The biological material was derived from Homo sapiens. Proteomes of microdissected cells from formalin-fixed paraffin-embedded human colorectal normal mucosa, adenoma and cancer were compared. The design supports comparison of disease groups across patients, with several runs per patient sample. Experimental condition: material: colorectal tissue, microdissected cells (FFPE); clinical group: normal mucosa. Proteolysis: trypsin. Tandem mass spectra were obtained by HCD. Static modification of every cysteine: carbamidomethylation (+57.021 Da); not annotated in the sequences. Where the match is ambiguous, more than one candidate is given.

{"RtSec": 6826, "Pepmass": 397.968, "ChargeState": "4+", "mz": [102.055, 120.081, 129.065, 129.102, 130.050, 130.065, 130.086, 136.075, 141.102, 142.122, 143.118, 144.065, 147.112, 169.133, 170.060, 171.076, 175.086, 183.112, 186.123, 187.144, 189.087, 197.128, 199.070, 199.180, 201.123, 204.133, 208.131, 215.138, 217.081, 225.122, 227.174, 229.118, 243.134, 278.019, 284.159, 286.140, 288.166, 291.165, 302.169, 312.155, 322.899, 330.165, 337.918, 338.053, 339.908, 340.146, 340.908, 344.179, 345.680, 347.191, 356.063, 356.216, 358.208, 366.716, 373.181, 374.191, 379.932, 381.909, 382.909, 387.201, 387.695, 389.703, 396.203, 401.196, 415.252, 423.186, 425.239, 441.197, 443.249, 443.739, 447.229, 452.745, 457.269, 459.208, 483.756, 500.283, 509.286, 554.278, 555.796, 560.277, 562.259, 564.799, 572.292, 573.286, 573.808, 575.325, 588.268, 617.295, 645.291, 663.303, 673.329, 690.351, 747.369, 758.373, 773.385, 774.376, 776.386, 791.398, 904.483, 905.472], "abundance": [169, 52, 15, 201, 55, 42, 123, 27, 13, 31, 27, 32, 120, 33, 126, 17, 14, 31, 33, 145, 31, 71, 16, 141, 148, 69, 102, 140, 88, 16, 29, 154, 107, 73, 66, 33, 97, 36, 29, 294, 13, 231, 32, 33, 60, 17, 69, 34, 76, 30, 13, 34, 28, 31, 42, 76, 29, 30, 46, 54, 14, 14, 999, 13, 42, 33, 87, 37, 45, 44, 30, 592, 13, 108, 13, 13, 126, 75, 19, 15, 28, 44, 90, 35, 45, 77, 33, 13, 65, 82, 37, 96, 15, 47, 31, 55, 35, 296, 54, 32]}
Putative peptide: IDTIEIITDRQSGK
How sure: almost certain
Formula: C67H117N19O25
Calculated mass: 1587.8468 Da
Matched intensity: 75%
From protein: Heterogeneous nuclear ribonucleoproteins A2/B1 (HNRNPA2B1, P22626)
Protein's organism: Homo sapiens
Order taken from the database: I1-D2, R10-Q11
Assignments: y7++ 396.20, y8++ 452.75, y7 791.40, b3-H2O 312.16, b3 330.17, y1-H2O 129.10, immonium E 102.06, b2 229.12, a2 201.12, internal TI-CO 187.14, internal II-CO 199.18, internal TI 215.14, y9++ 509.29, y1-NH3 130.09, y1 147.11, internal DTIE 459.21, internal IE 243.13, y5++ 288.17, y6 690.35, b5 572.29, internal DT 217.08, b4-H2O 425.24, y5 575.33, y6++ 345.68, b5-H2O 554.28, internal TI-H2O 197.13, y2 204.13, y7-NH3 774.38, y7-H2O++ 387.20, y8 904.48, y10++ 573.81, b4 443.25, y8-H2O++ 443.74, y10-H2O++ 564.80, a4 415.25, internal TDR 373.18, y6-NH3 673.33, y3 291.17, internal TIE 344.18, internal IEI 356.22, y2-H2O 186.12, internal DT-CO 189.09, y7-H2O 773.39, y8+++ 302.17, internal II 227.17, internal IE-H2O 225.12, internal DT-H2O 199.07, y9-H2O++ 500.28